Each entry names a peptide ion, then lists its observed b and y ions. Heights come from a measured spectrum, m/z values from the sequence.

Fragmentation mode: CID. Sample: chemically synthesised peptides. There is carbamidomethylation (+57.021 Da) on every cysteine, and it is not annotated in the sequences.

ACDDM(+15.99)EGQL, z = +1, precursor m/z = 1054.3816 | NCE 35
<462.129, 50> (b4+)
<593.260, 60> (y5+)
<609.164, 130> (b5+)
<708.287, 40> (y6+)
<738.207, 190> (b6+)
<795.228, 90> (b7+)
<823.314, 40> (y7+)
<923.287, 999> (b8+)
<983.344, 30> (y8+)

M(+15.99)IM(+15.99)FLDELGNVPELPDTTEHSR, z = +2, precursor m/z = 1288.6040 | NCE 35
<399.210, 53> (y3+)
<408.162, 26> (b3+)
<528.253, 26> (y4+)
<629.300, 53> (y5+)
<668.315, 53> (b5+)
<730.348, 605> (y6+)
<783.342, 53> (b6+)
<845.375, 53> (y7+)
<897.437, 53> (y16++)
<912.384, 53> (b7+)
<942.428, 999> (y8+)
<1025.468, 79> (b8+)
<1055.512, 710> (y9+)
<1082.490, 53> (b9+)
<1085.027, 26> (y19++)
<1158.544, 53> (y20++)
<1184.554, 53> (y10+)
<1196.533, 105> (b10+)
<1215.086, 131> (y21++)
<1281.607, 158> (y11+)
<1295.601, 131> (b11+)
<1380.675, 263> (y12+)
<1494.718, 158> (y13+)
<1521.696, 26> (b13+)
<1551.740, 421> (y14+)
<1634.780, 131> (b14+)
<1664.824, 158> (y15+)
<1793.866, 210> (y16+)
<1908.893, 105> (y17+)

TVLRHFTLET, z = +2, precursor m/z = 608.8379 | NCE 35
<201.123, 10> (b2+)
<249.108, 20> (y2+)
<362.192, 20> (y3+)
<377.722, 40> (b6++)
<428.245, 130> (b7++)
<463.240, 30> (y4+)
<470.309, 100> (b4+)
<484.787, 220> (b8++)
<508.780, 100> (y8++)
<549.309, 999> (b9++)
<558.314, 80> (y9++)
<747.367, 20> (y6+)
<754.436, 140> (b6+)
<855.484, 100> (b7+)
<903.468, 20> (y7+)
<968.568, 120> (b8+)
<1016.552, 50> (y8+)
<1097.610, 20> (b9+)

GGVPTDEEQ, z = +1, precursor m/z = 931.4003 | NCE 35
<520.189, 20> (y4+)
<527.246, 30> (b6+)
<656.289, 90> (b7+)
<718.289, 999> (y6+)
<785.331, 230> (b8+)
<817.357, 40> (y7+)

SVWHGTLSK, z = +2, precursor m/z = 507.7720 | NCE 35
<187.108, 60> (b2+)
<234.145, 60> (y2+)
<321.682, 30> (y6++)
<347.229, 30> (y3+)
<373.187, 20> (b3+)
<414.722, 999> (y7++)
<448.277, 30> (y4+)
<464.256, 30> (y8++)
<567.267, 20> (b5+)
<642.357, 290> (y6+)
<668.315, 20> (b6+)
<781.399, 50> (b7+)
<828.436, 340> (y7+)
<868.431, 30> (b8+)

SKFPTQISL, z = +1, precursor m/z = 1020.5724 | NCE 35
<363.203, 40> (b3+)
<460.277, 40> (y4+)
<561.324, 40> (y5+)
<658.377, 879> (y6+)
<689.362, 210> (b6+)
<802.446, 999> (b7+)
<805.445, 679> (y7+)
<889.478, 400> (b8+)
<933.540, 30> (y8+)

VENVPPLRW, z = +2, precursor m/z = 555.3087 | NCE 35
<205.097, 20> (y1+)
<229.118, 40> (b2+)
<334.698, 30> (y5++)
<343.161, 150> (b3+)
<361.198, 100> (y2+)
<441.253, 20> (y7++)
<442.230, 450> (b4+)
<453.264, 50> (b8++)
<539.282, 20> (b5+)
<571.335, 30> (y4+)
<668.388, 999> (y5+)
<749.419, 80> (b7+)
<767.456, 30> (y6+)
<881.499, 80> (y7+)
<905.520, 50> (b8+)

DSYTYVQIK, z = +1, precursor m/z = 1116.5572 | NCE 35
<366.130, 10> (b3+)
<388.255, 200> (y3+)
<467.177, 60> (b4+)
<487.324, 280> (y4+)
<630.241, 130> (b5+)
<650.387, 220> (y5+)
<729.309, 340> (b6+)
<751.435, 240> (y6+)
<857.368, 300> (b7+)
<914.498, 130> (y7+)
<970.452, 480> (b8+)
<1001.530, 999> (y8+)

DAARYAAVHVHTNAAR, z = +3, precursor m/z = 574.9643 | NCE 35
<175.119, 20> (y1+)
<317.193, 10> (y3+)
<335.175, 130> (y6++)
<384.709, 70> (y7++)
<414.210, 20> (b4+)
<431.236, 80> (y4+)
<453.239, 90> (y8++)
<478.241, 999> (b9++)
<502.773, 30> (y9++)
<527.775, 310> (b10++)
<532.284, 320> (y5+)
<596.305, 130> (b11++)
<646.828, 30> (b12++)
<648.310, 20> (b6+)
<655.342, 50> (y12++)
<669.343, 739> (y6+)
<703.850, 40> (b13++)
<719.347, 80> (b7+)
<739.368, 70> (b14++)
<768.411, 240> (y7+)
<768.911, 110> (y14++)
<774.887, 130> (b15++)
<818.416, 539> (b8+)
<905.470, 30> (y8+)
<955.474, 140> (b9+)
<1054.543, 110> (b10+)

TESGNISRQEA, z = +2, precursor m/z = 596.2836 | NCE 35
<219.098, 30> (y2+)
<231.098, 130> (b2+)
<295.648, 10> (y5++)
<318.130, 30> (b3+)
<347.156, 50> (y3+)
<352.190, 20> (y6++)
<375.151, 20> (b4+)
<409.212, 20> (y7++)
<423.209, 10> (b8++)
<437.723, 30> (y8++)
<481.239, 140> (y9++)
<487.239, 60> (b9++)
<489.194, 40> (b5+)
<503.257, 110> (y4+)
<545.760, 30> (y10++)
<551.760, 999> (b10++)
<590.289, 430> (y5+)
<602.278, 20> (b6+)
<689.310, 20> (b7+)
<703.373, 110> (y6+)
<817.416, 40> (y7+)
<845.411, 110> (b8+)
<874.438, 80> (y8+)
<961.470, 320> (y9+)
<973.470, 80> (b9+)

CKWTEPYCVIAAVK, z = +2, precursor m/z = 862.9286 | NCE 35
<289.133, 80> (b2+)
<317.218, 20> (y3+)
<388.255, 50> (y4+)
<475.212, 200> (b3+)
<483.213, 20> (b7++)
<501.340, 30> (y5+)
<563.228, 10> (b8++)
<575.302, 10> (y10++)
<576.260, 110> (b4+)
<600.408, 20> (y6+)
<612.762, 10> (b9++)
<625.826, 20> (y11++)
<669.305, 50> (b10++)
<704.823, 30> (b11++)
<705.302, 430> (b5+)
<718.866, 30> (y12++)
<740.342, 60> (b12++)
<760.439, 30> (y7+)
<782.913, 60> (y13++)
<789.876, 50> (b13++)
<802.355, 30> (b6+)
<923.502, 30> (y8+)
<965.419, 20> (b7+)
<1020.555, 999> (y9+)
<1125.449, 20> (b8+)
<1149.597, 270> (y10+)
<1224.518, 20> (b9+)
<1250.645, 420> (y11+)
<1337.602, 30> (b10+)
<1408.639, 40> (b11+)
<1436.724, 410> (y12+)
<1479.676, 50> (b12+)
<1578.744, 40> (b13+)

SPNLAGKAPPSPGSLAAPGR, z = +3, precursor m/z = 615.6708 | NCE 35
<185.092, 20> (b2+)
<200.619, 20> (y4++)
<299.135, 60> (b3+)
<329.193, 120> (y3+)
<400.230, 250> (y4+)
<412.219, 210> (b4+)
<413.233, 569> (y9++)
<418.735, 30> (b9++)
<467.261, 30> (b10++)
<471.267, 450> (y5+)
<483.256, 190> (b5+)
<505.275, 20> (y11++)
<510.777, 100> (b11++)
<540.278, 20> (b6+)
<553.801, 380> (y12++)
<559.304, 20> (b12++)
<584.352, 100> (y6+)
<587.814, 60> (b13++)
<589.320, 110> (y13++)
<631.330, 40> (b14++)
<653.367, 30> (y14++)
<668.373, 80> (b7+)
<671.383, 70> (y7+)
<681.878, 679> (y15++)
<687.872, 230> (b15++)
<717.397, 999> (y16++)
<723.391, 210> (b16++)
<728.405, 90> (y8+)
<739.410, 220> (b8+)
<758.910, 110> (b17++)
<773.939, 180> (y17++)
<825.458, 150> (y9+)
<830.960, 140> (y18++)
<836.462, 30> (b9+)
<912.490, 30> (y10+)
<1009.543, 30> (y11+)
<1020.547, 240> (b11+)
<1106.595, 30> (y12+)

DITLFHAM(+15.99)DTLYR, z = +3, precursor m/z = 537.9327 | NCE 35
<229.118, 70> (b2+)
<330.166, 10> (b3+)
<443.250, 20> (b4+)
<511.740, 20> (y8++)
<585.274, 140> (y9++)
<641.816, 70> (y10++)
<692.340, 999> (y11++)